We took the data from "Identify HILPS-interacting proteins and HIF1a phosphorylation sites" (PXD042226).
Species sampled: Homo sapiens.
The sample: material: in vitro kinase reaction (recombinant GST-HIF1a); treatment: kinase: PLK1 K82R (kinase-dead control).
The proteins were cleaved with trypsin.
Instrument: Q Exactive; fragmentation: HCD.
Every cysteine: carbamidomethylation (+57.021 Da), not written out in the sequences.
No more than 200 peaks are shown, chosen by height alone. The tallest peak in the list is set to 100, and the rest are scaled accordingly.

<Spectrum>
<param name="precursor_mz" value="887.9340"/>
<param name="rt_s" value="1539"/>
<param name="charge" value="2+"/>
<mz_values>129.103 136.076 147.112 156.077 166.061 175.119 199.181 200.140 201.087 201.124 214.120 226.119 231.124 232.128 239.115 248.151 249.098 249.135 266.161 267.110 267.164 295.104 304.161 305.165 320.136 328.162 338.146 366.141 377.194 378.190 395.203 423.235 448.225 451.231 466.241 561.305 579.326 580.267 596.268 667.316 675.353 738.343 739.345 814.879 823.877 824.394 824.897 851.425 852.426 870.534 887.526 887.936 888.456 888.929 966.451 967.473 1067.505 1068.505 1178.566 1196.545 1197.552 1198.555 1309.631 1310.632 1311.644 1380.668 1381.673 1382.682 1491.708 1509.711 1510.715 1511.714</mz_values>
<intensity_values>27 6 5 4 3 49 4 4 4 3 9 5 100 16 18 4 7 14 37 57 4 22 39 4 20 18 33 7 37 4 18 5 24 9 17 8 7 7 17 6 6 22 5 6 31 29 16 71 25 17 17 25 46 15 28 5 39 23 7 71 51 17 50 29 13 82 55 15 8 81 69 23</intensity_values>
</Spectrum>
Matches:
1. KHEAIETDIAAYEER (prob. 99%)
PTMs: none; Elemental formula: C76H119N21O28; Calculated mass: 1773.8533 Da; Precursor error: +0.1 ppm; Explained intensity: 74%; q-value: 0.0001; Taxon: Homo sapiens
Peak annotations: imm(Y) (136.08), y1 (175.12), int(EA) (201.09), int(HE-CO) (239.12), b2-H2O (248.15), int(HE-H2O) (249.10), b2-NH3 (249.14), b2 (266.16), int(HE) (267.11), b2 isotope (267.16), y2 (304.16), y2 isotope (305.17), int(HEA-H2O) (320.14), int(HEA) (338.15), b3-H2O (377.19), b3 (395.20), b4-H2O (448.23), int(HEAI) (451.23), b4 (466.24), b5 (579.33), y4 (596.27), y6 (738.34), y6 isotope (739.35), y14-H2O 2+ (814.88), y7 (851.43), y7 isotope (852.43), prec 2+ (887.94), y8 (966.45), y9 (1067.51), y9 isotope (1068.51), y10 (1196.55), y10 isotope (1197.55), y10 2nd isotope (1198.56), y11 (1309.63), y11 isotope (1310.63), y11 2nd isotope (1311.64), y12 (1380.67), y12 isotope (1381.67), y12 2nd isotope (1382.68), y13-H2O (1491.71), y13 (1509.71), y13 isotope (1510.72), y13 2nd isotope (1511.71)